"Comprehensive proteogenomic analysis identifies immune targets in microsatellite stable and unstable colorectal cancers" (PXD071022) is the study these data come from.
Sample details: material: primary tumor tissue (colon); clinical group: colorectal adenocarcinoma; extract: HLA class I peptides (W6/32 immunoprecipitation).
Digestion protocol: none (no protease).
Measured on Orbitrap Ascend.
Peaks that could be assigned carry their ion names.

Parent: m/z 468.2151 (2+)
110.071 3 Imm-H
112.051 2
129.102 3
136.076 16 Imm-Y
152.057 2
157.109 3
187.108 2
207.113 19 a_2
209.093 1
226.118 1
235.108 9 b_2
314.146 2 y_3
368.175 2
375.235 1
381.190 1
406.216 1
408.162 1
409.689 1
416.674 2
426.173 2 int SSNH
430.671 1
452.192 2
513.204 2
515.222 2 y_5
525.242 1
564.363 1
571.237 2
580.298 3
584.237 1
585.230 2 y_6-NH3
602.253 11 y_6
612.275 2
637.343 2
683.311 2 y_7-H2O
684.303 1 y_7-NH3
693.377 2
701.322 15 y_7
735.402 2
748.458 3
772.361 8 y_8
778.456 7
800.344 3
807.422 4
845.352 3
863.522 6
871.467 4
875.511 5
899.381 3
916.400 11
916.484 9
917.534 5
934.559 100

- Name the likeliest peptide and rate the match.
  YAVSSNHSA
Est. probability: 98%

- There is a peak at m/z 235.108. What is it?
  What appears at m/z 235.108 is b_2, namely the first 2 residues (YA), charge 1+.

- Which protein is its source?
  Palmdelphin (PALMD, Q9NP74), residues 218 to 226.